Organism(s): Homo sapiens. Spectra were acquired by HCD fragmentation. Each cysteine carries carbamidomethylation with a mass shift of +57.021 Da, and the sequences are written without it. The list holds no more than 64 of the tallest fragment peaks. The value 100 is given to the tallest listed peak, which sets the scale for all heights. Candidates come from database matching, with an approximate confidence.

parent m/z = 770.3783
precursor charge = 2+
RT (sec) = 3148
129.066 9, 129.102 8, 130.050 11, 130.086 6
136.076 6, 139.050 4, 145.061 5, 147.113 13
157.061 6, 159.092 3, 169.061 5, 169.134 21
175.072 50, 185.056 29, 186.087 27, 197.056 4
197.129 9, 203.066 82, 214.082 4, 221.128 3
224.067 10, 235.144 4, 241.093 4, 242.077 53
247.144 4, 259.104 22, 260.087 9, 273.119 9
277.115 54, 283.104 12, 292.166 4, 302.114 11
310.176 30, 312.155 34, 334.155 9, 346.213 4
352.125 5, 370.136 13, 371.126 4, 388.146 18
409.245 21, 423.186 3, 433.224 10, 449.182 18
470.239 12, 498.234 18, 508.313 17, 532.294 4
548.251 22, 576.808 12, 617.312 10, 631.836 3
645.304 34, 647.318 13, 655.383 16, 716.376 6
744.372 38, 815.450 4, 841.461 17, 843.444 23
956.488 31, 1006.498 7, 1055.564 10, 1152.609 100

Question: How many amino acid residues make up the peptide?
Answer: The peptide has 13 residues.

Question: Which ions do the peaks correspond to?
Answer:
147.113: y1 +K
310.176: y2 +Y
409.245: y3 +V
508.313: y4 +V
655.383: y5 +F
841.461: y6 +W
956.488: y7 +D
1055.564: y8 +V
1152.609: y9 +P
576.808: y9(2+)
203.066: b2 +DS
260.087: b3 +G
388.146: b4 +Q
129.102: y1-H2O
130.086: y1-NH3
292.166: y2-H2O
470.239: y7-NH3(2+)
631.836: y10-H2O(2+)
185.056: b2-H2O
242.077: b3-H2O
370.136: b4-H2O
175.072: a2
145.061: internal-SG
169.134: internal-PV-CO
186.087: internal-GQ
197.129: internal-PV
247.144: internal-FV
273.119: internal-SGQ
302.114: internal-DW
312.155: internal-PVD
334.155: internal-WF
346.213: internal-FVV
433.224: internal-WFV
449.182: internal-DWF
498.234: internal-PVDW
532.294: internal-WFVV
548.251: internal-VDWF
645.304: internal-PVDWF
744.372: internal-PVDWFV
136.076: immonium Y
159.092: immonium W

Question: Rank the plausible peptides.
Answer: DSGQPVDWFVVYK
Reliability: very strong

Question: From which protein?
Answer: Deoxyribonuclease-2-alpha (DNASE2, O00115), residues 22 to 34.